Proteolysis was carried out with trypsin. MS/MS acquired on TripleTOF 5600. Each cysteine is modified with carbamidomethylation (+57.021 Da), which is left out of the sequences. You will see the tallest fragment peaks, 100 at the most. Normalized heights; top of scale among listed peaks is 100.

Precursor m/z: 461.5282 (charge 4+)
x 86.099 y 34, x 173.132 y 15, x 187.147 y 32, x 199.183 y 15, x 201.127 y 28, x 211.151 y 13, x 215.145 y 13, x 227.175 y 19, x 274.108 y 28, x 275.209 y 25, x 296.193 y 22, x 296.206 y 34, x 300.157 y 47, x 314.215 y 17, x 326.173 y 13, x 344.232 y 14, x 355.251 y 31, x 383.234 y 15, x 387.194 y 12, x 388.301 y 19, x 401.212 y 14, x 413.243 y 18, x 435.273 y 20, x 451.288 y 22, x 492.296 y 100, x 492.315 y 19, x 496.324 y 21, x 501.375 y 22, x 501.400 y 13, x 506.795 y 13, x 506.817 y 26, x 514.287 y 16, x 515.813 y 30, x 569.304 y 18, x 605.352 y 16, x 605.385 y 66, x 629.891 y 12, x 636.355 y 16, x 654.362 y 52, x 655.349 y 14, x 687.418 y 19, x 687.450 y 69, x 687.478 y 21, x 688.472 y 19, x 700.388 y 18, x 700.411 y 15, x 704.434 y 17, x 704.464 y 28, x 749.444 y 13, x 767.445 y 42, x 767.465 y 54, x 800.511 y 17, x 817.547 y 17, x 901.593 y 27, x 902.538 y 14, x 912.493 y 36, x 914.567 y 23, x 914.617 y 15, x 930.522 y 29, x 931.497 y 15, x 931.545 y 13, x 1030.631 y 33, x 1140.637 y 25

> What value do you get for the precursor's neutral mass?
1842.084 Da, obtained as 4 × (m/z − 1.00728).

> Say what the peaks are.
m/z 275.21: y2 +KK
m/z 501.38: y4 +IL
m/z 687.45: y6 +GE
m/z 800.51: y7 +I
m/z 451.29: y8++ +T
m/z 1030.63: y9 +E
m/z 515.81: y9++
m/z 227.18: b2 +IL
m/z 700.39: b7
m/z 296.19: b3-H2O
m/z 199.18: a2
m/z 300.16: int. ADI
m/z 413.24: int. IGEI
m/z 86.10: imm. L/I

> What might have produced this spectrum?
ILSISADIETIGEILKK
Confidence in the match: near certain

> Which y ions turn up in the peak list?
y2, y4, y6, y7, y8 and y9.